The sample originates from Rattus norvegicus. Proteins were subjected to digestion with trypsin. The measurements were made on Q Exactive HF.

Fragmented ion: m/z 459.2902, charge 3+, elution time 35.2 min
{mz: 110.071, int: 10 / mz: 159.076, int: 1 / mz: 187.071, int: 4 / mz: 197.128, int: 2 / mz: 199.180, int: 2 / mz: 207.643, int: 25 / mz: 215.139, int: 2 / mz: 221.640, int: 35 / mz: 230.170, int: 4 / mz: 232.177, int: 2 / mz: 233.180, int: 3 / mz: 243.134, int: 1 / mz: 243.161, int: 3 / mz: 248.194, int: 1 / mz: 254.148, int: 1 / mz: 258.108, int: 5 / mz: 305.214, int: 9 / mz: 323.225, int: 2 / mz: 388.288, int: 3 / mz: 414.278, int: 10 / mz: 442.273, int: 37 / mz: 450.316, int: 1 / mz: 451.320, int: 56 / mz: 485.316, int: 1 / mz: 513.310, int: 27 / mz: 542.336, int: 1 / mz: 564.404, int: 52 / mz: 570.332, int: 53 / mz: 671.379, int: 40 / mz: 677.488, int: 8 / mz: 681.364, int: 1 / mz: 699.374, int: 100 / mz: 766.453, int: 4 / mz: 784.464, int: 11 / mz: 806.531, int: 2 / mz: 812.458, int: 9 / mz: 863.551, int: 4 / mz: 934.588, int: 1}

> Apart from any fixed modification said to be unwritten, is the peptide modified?
Yes, the following: a TMTpro tag on the N-terminus and a TMTpro tag on K7.

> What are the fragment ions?
451.320 [y1 +K[TMTpro]]; 564.404 [y2 +L]; 677.488 [y3 +I]; 806.531 [y4 +E]; 863.551 [y5 +G]; 934.588 [y6 +A]; 442.273 [b1 +[TMTpro]-H]; 221.640 [b1++]; 513.310 [b2 +A]; 570.332 [b3 +G]; 699.374 [b4 +E]; 812.458 [b5 +I]; 681.364 [b4-H2O]; 414.278 [a1]; 485.316 [a2]; 542.336 [a3]; 671.379 [a4]; 784.464 [a5]; 159.076 [int. GE-CO]; 187.071 [int. GE]; 215.139 [int. EI-CO]; 243.134 [int. EI]; 258.108 [int. AGE]; 110.071 [imm. H]; 305.214 [cleaved tag]

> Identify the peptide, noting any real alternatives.
[TMTpro]-HAGEILK[TMTpro]
P(correct): 99%
Other possibilities: none found

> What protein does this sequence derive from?
SLIT and NTRK-like family, member 2 (Slitrk2, D3ZK41), residues 565 to 571.

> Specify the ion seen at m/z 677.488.
The ion y3 gives the peak at m/z 677.488; it corresponds to the last 3 residues (ILK), charge 1+.

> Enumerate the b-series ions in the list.
b1, b2, b3, b4 and b5.

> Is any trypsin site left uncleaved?
No, none.